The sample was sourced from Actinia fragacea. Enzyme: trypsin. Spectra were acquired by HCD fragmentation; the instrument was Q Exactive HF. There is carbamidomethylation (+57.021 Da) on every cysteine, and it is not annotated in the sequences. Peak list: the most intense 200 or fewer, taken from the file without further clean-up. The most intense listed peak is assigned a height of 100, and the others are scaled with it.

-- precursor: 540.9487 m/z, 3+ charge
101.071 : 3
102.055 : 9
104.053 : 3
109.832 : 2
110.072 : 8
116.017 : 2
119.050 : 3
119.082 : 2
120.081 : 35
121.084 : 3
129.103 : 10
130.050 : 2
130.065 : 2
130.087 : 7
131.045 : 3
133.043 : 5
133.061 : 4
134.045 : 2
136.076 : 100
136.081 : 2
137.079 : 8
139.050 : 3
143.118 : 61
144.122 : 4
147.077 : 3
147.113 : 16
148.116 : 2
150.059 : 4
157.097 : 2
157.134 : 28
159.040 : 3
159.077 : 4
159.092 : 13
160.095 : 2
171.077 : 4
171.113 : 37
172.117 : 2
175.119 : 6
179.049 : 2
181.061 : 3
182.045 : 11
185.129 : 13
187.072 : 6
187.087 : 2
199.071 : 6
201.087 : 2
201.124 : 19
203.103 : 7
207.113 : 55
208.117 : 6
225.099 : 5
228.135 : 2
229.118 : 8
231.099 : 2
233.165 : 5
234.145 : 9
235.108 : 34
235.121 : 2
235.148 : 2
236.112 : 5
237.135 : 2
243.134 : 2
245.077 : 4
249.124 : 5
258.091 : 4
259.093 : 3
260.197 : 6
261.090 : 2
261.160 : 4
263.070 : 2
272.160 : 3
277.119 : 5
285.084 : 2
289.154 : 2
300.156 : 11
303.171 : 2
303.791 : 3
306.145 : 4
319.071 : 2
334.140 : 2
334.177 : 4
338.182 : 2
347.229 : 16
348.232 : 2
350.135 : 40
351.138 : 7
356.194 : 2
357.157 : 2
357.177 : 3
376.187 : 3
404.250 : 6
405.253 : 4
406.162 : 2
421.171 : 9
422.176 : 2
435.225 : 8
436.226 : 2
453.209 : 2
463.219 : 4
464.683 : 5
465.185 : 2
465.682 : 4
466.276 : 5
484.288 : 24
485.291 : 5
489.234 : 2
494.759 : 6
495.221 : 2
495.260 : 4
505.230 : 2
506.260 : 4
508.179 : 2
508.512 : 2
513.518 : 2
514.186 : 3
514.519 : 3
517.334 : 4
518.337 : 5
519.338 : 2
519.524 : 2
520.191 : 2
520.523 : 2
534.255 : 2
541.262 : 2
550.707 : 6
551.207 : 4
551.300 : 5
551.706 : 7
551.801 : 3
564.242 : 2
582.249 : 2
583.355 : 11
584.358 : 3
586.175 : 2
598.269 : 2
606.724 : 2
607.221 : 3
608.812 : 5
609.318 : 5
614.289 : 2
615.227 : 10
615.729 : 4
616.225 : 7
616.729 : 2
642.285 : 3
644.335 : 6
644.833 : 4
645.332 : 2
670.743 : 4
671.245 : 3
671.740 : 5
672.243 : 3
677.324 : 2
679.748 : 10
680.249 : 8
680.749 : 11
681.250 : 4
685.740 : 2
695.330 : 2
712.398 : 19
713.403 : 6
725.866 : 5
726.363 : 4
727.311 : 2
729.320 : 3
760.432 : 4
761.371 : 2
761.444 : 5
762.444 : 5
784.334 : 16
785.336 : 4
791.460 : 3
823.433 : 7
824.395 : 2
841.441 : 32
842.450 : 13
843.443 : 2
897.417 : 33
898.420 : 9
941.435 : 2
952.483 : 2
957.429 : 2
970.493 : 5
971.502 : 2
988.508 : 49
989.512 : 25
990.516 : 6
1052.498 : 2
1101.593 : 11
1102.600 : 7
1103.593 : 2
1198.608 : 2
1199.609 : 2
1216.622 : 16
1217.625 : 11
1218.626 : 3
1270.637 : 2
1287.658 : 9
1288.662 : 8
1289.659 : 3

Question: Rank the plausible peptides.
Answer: VAYADLFEEVHSLK
Assignment confidence: almost certain

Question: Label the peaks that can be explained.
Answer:
y1: 147.113
y2: 260.197
y3: 347.229
y4: 484.288
y5: 583.355
y6: 712.398
y7: 841.441
y8: 988.508
y8 2+: 494.759
y9: 1101.593
y9 2+: 551.300
y10: 1216.622
y10 2+: 608.812
y11: 1287.658
y11 2+: 644.335
y12 2+: 725.866
b2: 171.113
b3: 334.177
y1-H2O: 129.103
y1-NH3: 130.087
y4-H2O: 466.276
y7-H2O: 823.433
y8-H2O: 970.493
y10-H2O: 1198.608
y11-NH3: 1270.637
a2: 143.118
internal-AD-CO: 159.077
internal-AD: 187.072
internal-SL: 201.124
internal-AY-CO: 207.113
internal-HS: 225.099
internal-DL: 229.118
internal-EE-CO: 231.099
internal-LF-CO: 233.165
internal-AY: 235.108
internal-VH: 237.135
internal-FE-CO: 249.124
internal-EE: 259.093
internal-LF: 261.160
internal-FE: 277.119
internal-ADL: 300.156
internal-AYA: 306.145
internal-HSL: 338.182
internal-YAD: 350.135
internal-DLF: 376.187
internal-FEE: 406.162
internal-AYAD: 421.171
internal-EVHS: 453.209
internal-YADL: 463.219
internal-EEVH: 495.221
internal-DLFE: 505.230
immonium E: 102.055
immonium H: 110.072
immonium F: 120.081
immonium Y: 136.076
immonium F M+1: 121.084
immonium Y M+1: 137.079
a2 M+1: 144.122
y1 M+1: 148.116
b2 M+1: 172.117
internal-AY-CO M+1: 208.117
internal-AY M+1: 236.112
y3 M+1: 348.232
internal-YAD M+1: 351.138
internal-AYAD M+1: 422.176
y4 M+1: 485.291
y8 2+ M+1: 495.260
y9 2+ M+1: 551.801
y5 M+1: 584.358
y10 2+ M+1: 609.318
y11 2+ M+1: 644.833
y11 2+ M+2: 645.332
y6 M+1: 713.403
y12 2+ M+1: 726.363
y7 M+1: 842.450
y8-H2O M+1: 971.502
y8 M+1: 989.512
y8 M+2: 990.516
y9 M+1: 1102.600
y10-H2O M+1: 1199.609
y10 M+1: 1217.625
y10 M+2: 1218.626
y11 M+1: 1288.662
y11 M+2: 1289.659